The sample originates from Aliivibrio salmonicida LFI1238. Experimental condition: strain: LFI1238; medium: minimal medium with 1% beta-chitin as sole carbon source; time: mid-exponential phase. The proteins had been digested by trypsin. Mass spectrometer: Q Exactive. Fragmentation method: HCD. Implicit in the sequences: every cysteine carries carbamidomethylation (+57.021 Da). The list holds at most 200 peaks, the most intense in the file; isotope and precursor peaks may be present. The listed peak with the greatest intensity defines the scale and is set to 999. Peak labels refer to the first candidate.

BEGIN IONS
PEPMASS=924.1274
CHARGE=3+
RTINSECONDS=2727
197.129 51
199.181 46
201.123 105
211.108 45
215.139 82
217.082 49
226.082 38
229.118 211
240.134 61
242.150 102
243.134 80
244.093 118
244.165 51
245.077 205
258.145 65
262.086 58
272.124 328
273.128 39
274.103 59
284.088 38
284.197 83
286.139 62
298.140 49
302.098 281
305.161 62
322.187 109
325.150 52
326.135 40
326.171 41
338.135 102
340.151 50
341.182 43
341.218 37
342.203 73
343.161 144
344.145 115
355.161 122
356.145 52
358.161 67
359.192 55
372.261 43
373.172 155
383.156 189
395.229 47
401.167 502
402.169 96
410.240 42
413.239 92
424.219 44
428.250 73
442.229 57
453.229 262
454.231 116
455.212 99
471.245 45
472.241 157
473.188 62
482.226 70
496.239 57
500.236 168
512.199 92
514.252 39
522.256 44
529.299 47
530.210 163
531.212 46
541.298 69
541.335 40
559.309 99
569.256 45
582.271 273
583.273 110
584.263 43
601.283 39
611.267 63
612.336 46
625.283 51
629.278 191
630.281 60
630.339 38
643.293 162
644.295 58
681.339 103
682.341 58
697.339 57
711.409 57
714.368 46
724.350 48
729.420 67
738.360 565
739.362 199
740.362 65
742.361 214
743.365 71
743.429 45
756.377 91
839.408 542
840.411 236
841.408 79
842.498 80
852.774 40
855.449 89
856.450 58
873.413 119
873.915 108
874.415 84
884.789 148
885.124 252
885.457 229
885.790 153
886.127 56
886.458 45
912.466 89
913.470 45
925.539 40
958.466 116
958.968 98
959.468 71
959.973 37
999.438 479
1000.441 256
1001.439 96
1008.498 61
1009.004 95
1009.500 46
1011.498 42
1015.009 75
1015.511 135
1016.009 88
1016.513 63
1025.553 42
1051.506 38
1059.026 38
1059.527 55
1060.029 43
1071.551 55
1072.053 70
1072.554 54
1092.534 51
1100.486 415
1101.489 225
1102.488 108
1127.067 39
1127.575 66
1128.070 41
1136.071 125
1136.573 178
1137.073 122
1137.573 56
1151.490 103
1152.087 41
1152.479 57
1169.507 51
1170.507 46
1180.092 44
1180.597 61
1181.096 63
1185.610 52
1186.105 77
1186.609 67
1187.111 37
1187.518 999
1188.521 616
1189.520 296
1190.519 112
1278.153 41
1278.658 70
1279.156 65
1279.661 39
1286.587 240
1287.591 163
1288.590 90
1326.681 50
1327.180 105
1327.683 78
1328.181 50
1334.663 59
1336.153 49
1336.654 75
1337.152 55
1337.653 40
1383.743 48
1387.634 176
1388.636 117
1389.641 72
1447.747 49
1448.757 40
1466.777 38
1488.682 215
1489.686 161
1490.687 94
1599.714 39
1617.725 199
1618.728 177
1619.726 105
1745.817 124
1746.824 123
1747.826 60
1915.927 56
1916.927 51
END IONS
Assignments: int. TV at 201.123; int. EV-H2O at 211.108; int. EI-CO at 215.139; int. DE-CO at 217.082; int. EV at 229.118; int. KE-H2O at 240.134; int. EI at 243.134; int. DE at 245.077; int. KE at 258.145; int. TC at 262.086; b3 at 272.124; b3 iso1 at 273.128; int. GDE-H2O at 284.088; int. IIG at 284.197; int. GVE at 286.139; int. GDE at 302.098; y2-NH3 at 305.161; y2 at 322.187; int. DEV-H2O at 326.135; int. EVE-H2O at 340.151; int. KET-H2O at 341.182; int. VEI at 342.203; int. DEV at 344.145; int. EVE at 358.161; int. KET at 359.192; a4 at 373.172; b4-H2O at 383.156; b4 at 401.167; b4 iso1 at 402.169; int. EIIG at 413.239; int. GIKE at 428.250; y3 at 453.229; y3 iso1 at 454.231; int. EVEI at 471.245; a5 at 472.241; int. DEVE at 473.188; b5-H2O at 482.226; b5 at 500.236; y4 at 582.271; y4 iso1 at 583.273; a6 at 601.283; b6-H2O at 611.267; b6 at 629.278; b6 iso1 at 630.281; y5 at 681.339; y5 iso1 at 682.341; a7 at 714.368; b7-H2O at 724.350; y6 at 738.360; y6 iso1 at 739.362; y6 iso2 at 740.362; b7 at 742.361; b7 iso1 at 743.365; y7 at 839.408; y7 iso1 at 840.411; y7 iso2 at 841.408; b8 at 855.449; b8 iso1 at 856.450; y15 2+ at 873.413; y15 2+ iso1 at 873.915; y15 2+ iso2 at 874.415; b9 at 912.466; b9 iso1 at 913.470; y17 2+ at 958.466; y17 2+ iso1 at 958.968; y17 2+ iso2 at 959.468; y17 2+ iso3 at 959.973; y8 at 999.438; y8 iso1 at 1000.441; y8 iso2 at 1001.439; b19-NH3 2+ at 1008.498; b19-NH3 2+ iso1 at 1009.004; b19-NH3 2+ iso2 at 1009.500; y18 2+ at 1015.009; y18 2+ iso1 at 1015.511; y18 2+ iso2 at 1016.009; y18 2+ iso3 at 1016.513; b10 at 1025.553; y19 2+ at 1071.551; y19 2+ iso1 at 1072.053; y19 2+ iso2 at 1072.554; y9 at 1100.486; y9 iso1 at 1101.489; y9 iso2 at 1102.488; y20-H2O 2+ at 1127.067; y20-H2O 2+ iso1 at 1127.575; y20-H2O 2+ iso2 at 1128.070; y20 2+ at 1136.071; y20 2+ iso1 at 1136.573; y20 2+ iso2 at 1137.073; y20 2+ iso3 at 1137.573; y10-H2O at 1169.507; y10-H2O iso1 at 1170.507; y21 2+ at 1185.610; y21 2+ iso1 at 1186.105; y21 2+ iso2 at 1186.609; y21 2+ iso3 at 1187.111; y10 at 1187.518; y10 iso1 at 1188.521; y10 iso2 at 1189.520; y10 iso3 at 1190.519; y11 at 1286.587; y11 iso1 at 1287.591; y11 iso2 at 1288.590; y24 2+ at 1336.153; y24 2+ iso1 at 1336.654; y24 2+ iso2 at 1337.152; y24 2+ iso3 at 1337.653; b13 at 1383.743; y12 at 1387.634; y12 iso1 at 1388.636; y12 iso2 at 1389.641; b14-H2O at 1466.777; y13 at 1488.682; y13 iso1 at 1489.686; y13 iso2 at 1490.687; y14-H2O at 1599.714; y14 at 1617.725; y14 iso1 at 1618.728; y14 iso2 at 1619.726; y15 at 1745.817; y15 iso1 at 1746.824; y15 iso2 at 1747.826; y17 at 1915.927; y17 iso1 at 1916.927
Candidates, best first:
- VGDEVEIIGIKETTVSTCTGVEMFR | near certain
Chemical formula: C118H196N30O42S2
Calculated mass: 2769.3565 Da
Intensity explained: 76%
Backbone bonds with an ion: 22 of 24